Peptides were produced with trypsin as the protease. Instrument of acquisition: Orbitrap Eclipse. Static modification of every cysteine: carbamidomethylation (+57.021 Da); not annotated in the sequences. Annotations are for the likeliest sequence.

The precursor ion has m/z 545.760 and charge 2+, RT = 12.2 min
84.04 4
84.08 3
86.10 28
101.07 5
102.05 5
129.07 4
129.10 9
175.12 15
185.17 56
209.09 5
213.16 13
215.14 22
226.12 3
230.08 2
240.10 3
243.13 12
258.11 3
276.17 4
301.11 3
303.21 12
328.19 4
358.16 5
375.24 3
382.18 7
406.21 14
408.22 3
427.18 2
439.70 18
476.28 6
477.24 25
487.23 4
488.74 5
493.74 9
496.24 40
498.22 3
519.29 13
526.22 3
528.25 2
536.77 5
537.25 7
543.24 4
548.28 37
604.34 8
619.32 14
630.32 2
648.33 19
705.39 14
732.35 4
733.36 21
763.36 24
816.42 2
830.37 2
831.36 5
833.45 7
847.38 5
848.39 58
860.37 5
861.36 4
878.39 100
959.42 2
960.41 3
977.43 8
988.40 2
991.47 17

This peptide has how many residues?
Its length is 11 residues.

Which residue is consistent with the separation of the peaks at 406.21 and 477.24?
That is a gap of 71.03, so it matches alanine (A) (residue mass 71.04).

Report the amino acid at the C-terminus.
That is arginine (R).

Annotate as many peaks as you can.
{"84.04": "immonium E-H2O", "86.10": "immonium L/I", "102.05": "immonium E", "175.12": "y1", "215.14": "a2", "243.13": "b2", "301.11": "int DNA", "358.16": "b3", "406.21": "y4", "477.24": "y5", "526.22": "b5-NH3", "537.25": "prec-NH3 2+", "543.24": "b5", "548.28": "y6", "619.32": "y7", "733.36": "y8", "830.37": "y9-H2O", "831.36": "y9-NH3", "848.39": "y9", "959.42": "y10-H2O", "960.41": "y10-NH3", "977.43": "y10"}

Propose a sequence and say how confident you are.
LEDNAAAGSSR (very high)

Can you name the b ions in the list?
b2, b3 and b5.

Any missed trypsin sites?
No site was missed.